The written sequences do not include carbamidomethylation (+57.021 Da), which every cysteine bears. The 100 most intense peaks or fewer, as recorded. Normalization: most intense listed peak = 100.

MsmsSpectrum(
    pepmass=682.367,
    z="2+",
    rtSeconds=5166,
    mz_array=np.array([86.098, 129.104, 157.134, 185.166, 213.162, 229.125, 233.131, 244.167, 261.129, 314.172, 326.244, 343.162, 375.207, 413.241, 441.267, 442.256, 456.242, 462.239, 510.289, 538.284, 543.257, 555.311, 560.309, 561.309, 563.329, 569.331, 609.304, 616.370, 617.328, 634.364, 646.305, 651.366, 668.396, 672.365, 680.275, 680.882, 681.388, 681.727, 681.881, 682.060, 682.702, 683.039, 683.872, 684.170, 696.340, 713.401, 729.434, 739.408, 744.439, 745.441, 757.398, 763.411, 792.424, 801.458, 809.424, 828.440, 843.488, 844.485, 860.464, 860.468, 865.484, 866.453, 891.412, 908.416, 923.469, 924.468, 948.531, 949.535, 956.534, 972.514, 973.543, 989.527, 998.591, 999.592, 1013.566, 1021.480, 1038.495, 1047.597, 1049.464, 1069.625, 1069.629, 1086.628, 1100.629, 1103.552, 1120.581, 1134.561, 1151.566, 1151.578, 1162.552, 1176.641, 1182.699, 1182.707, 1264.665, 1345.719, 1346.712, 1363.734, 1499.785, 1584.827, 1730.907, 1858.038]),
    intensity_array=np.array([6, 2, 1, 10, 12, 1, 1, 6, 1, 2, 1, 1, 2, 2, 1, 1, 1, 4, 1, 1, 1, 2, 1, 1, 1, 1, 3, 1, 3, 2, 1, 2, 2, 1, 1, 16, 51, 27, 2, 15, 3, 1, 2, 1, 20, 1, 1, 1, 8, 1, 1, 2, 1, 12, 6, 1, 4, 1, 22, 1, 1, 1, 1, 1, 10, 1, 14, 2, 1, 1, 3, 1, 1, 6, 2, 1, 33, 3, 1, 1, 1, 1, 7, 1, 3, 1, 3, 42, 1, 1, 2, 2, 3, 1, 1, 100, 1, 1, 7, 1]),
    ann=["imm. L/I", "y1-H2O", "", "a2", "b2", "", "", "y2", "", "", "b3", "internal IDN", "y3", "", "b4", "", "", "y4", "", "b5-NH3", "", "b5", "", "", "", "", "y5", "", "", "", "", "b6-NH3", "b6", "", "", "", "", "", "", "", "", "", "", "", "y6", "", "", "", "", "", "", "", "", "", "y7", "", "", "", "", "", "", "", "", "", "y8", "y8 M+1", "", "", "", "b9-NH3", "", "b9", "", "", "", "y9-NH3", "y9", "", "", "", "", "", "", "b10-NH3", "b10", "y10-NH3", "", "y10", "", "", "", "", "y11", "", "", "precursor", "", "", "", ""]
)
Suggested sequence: VLIDNLSFSMPK
Certainty: probable
Alternatives: VLIDNLSFAM(+15.99)PK (unlikely)
The fragments do not clearly separate these candidates.
Monoisotopic mass: 1362.7217 Da; Explained intensity: 52%; Cleavages seen: 10 of 11; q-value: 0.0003; Observed mass: 1362.719 Da; Order not fixed by the main ion series: P11-K12

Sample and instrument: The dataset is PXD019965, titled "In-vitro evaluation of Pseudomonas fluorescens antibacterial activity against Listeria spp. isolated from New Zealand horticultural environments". Species sampled: Pseudomonas fluorescens. Experimental condition: material: cells; medium: BHI broth; time: 24 h growth; extract: whole-cell lysate, tryptic digest. Enzyme used for proteolysis: trypsin. MS used: TripleTOF 6600.